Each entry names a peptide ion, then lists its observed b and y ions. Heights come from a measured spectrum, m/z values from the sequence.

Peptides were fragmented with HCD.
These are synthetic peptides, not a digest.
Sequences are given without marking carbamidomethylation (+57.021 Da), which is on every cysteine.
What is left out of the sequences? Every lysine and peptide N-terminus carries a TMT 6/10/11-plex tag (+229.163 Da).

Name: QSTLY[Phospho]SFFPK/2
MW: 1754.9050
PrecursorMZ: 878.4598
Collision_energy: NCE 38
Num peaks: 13
358.229 37 b1
376.276 31 y1
445.261 15 b2
473.328 100 y2
546.308 16 b3
620.397 20 y3
659.393 16 b4
767.465 6 y4
854.497 6 y5
902.422 9 b5
989.454 8 b6
1136.523 5 b7
1283.591 14 b8

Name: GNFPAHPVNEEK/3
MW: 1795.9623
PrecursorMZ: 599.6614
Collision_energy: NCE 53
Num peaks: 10
287.192 23 b1
376.276 23 y1
401.235 100 b2
505.318 11 y2
548.303 83 b3
634.361 4 y3
645.356 13 b4
716.393 13 b5
748.404 6 y4
847.472 1 y5

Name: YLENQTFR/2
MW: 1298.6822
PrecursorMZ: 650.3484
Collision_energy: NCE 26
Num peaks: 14
175.119 97 y1
322.187 18 y2
393.234 71 b1
423.235 8 y3
506.318 44 b2
551.294 9 y4
635.360 100 b3
665.337 89 y5
749.403 29 b4
794.379 43 y6
877.462 52 b5
907.463 92 y7
978.509 68 b6
1125.578 56 b7